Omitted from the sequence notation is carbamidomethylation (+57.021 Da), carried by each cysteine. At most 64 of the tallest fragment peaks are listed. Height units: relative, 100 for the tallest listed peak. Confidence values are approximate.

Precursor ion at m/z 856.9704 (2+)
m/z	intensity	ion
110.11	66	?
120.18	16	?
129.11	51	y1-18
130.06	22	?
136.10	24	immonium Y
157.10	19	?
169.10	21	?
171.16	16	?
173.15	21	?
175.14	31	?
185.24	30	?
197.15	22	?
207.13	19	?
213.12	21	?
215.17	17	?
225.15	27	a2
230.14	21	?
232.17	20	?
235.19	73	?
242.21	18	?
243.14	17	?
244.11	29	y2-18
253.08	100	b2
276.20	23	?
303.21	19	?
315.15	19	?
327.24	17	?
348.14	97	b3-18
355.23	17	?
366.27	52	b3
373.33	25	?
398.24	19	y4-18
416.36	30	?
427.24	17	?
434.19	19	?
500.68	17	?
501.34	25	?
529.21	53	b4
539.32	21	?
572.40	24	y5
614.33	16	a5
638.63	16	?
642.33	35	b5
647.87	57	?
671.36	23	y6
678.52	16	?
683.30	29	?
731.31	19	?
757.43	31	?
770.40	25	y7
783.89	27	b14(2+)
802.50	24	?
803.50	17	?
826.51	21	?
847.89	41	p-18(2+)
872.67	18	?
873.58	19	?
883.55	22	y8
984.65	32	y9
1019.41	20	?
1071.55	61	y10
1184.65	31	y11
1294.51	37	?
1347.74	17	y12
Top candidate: HDLYLSTLVVRPGDK
How sure: 99%
Modified residues: none; Monoisotopic mass: 1711.9257 Da; Error: +0.3 ppm; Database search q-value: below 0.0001; Measured neutral mass: 1711.926 Da; Order not fixed by the main ion series: H1-D2, R11-D14

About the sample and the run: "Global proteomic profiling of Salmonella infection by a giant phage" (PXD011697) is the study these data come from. Species of origin: Salmonella phage SPN3US. Sample conditions: material: cells; medium: M9CA medium with glucose. Digestion: trypsin. Mass spectrometer: Orbitrap Fusion Lumos. Low-resolution MS/MS; allow 0.5 m/z on fragment masses.